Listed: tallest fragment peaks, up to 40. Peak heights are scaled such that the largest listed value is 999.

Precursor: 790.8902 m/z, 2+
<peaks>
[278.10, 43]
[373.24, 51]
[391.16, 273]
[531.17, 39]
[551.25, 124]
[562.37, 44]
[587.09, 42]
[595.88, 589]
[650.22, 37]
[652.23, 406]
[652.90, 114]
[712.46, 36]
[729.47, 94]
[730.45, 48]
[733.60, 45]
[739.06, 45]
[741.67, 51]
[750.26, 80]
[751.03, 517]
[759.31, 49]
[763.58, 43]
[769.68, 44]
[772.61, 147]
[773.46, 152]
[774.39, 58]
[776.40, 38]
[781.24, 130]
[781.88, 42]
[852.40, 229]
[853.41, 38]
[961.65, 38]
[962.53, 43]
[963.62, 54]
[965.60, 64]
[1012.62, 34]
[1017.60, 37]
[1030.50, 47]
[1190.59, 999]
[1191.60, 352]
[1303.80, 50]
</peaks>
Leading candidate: NYLPQITTVNM(ox)DR, 99%
Elemental formula: C67H109N19O23S
Monoisotopic mass: 1579.7664 Da
Explained intensity: 76%
Cleavages seen: 7 of 12
Source protein: Diguanylate cyclase (GGDEF) domain-containing protein (SAMN02745229_01050, A0A1M5WKE3)
Protein positions: 236-248
Order taken from the database: N1-Y2, P4-Q5, N10-R13
Matched peaks:
- 278.10: b(2)
- 373.24: b(3)-H2O
- 391.16: b(3)
- 551.25: y(4)
- 595.88: y(10)²⁺
- 650.22: y(5)
- 652.23: y(11)²⁺
- 712.46: b(6)-NH3
- 729.47: b(6)
- 730.45: b(6)+i
- 751.03: y(6)
- 781.88: p-H2O²⁺
- 852.40: y(7)
- 853.41: y(7)+i
- 965.60: y(8)
- 1012.62: b(9)-H2O
- 1030.50: b(9)
- 1190.59: y(10)
- 1191.60: y(10)+i
- 1303.80: y(11)

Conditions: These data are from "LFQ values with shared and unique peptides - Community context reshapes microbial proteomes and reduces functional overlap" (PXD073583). Conditions of this sample: medium: YCFA medium. Cleaved with trypsin. Fragmented using CID. Fragment tolerance: 0.5 m/z.